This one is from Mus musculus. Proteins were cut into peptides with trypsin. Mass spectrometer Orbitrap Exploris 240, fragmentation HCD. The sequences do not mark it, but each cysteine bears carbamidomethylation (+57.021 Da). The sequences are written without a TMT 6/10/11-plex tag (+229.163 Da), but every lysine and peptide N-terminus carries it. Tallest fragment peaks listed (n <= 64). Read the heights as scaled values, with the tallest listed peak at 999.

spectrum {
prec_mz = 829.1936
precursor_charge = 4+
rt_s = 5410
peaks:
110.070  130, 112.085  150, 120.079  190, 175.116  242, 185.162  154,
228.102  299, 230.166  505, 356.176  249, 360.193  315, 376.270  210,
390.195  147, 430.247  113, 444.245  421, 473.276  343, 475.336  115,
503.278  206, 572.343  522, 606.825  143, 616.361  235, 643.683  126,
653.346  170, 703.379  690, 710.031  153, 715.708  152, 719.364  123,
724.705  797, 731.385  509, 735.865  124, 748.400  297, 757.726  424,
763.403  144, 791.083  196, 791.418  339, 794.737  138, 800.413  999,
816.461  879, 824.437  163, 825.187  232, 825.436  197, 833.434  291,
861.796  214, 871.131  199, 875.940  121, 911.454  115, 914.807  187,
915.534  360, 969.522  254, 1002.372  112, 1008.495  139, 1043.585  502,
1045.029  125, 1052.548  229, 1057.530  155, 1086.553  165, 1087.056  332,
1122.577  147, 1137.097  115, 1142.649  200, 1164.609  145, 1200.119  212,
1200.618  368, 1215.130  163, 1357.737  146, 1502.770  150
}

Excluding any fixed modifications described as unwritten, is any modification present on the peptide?
No modifications to list.

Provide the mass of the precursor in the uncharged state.
Neutral mass = 4 × (m/z − 1.00728) = 3312.745 Da.

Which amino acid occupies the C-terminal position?
Arginine (R)

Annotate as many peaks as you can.
mz,ion
800.41,b16³⁺
816.46,y8
724.71,b14³⁺
703.38,y7
572.34,y6
731.39,b4
230.17,intact tag
1043.59,y10
757.73,b15³⁺
444.25,b5²⁺
1200.62,b16²⁺ M+1
915.53,y9
473.28,y5
1087.06,b14²⁺ M+1
360.19,y4
833.43,b17³⁺
969.52,b6-NH3
175.12,y1
616.36,b3
861.80,y21³⁺
1200.12,b16²⁺
503.28,b2
1142.65,y11
871.13,b18³⁺
914.81,b19³⁺
1086.55,b14²⁺
112.09,immonium R-NH3
390.20,b1
1357.74,y13
1164.61,y19²⁺
606.83,b8²⁺
735.87,b10²⁺

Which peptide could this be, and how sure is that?
CLLDRVPEEEKETNVQVLMVLGAGR (prob. 0.99)

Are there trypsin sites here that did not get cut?
Cleavage did not occur after R5 and K11; the total is 2.

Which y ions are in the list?
y1, y4, y5, y6, y7, y8, y9, y10, y11, y13, y19 and y21.

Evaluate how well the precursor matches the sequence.
The m/z should be 829.2058 in theory, so the error is -14.7 ppm.